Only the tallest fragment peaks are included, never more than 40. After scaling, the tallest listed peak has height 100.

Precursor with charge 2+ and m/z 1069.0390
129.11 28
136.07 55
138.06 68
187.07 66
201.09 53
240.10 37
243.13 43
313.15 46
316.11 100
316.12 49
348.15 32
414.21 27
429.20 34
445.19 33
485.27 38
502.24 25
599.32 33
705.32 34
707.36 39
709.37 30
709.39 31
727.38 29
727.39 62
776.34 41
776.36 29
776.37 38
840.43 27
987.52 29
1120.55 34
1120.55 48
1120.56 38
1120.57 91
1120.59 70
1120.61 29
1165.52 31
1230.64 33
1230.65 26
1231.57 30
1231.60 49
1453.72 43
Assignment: DAELEFAIQPNTTGKQLFD
Confidence: very likely, 90%
Alternative assignments: -
Formula: C95H145N23O33
Calculated mass: 2136.0375 Da
Precursor error: +12.1 ppm
Bonds covered: 7 of 18
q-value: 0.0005
Stretches of unproven order: D1-A2, E5-F6, I8-Q9, P10-T13, G14-D19
Marked peaks: 707.36 y6 | 1120.56 y10 | 187.07 b2 | 316.11 b3 | 429.20 b4 | 705.32 b6 | 776.34 b7 | 1231.60 y11-17 | 348.15 int EFA | 599.32 int PNTTGK

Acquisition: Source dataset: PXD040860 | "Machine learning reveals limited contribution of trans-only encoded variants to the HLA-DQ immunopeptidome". Organism(s): Homo sapiens. Experimental condition: run type: fraction series; strain: IHW09090; material: HLA-homozygous B lymphoblastoid cells; medium: RPMI with 15% fetal bovine serum and sodium pyruvate; extract: HLA-DQ-bound peptides (SPVL3 antibody affinity eluate); fraction: RP-HPLC fraction 24. Enzyme: none (no digestion step). Spectrometer: TripleTOF 5600.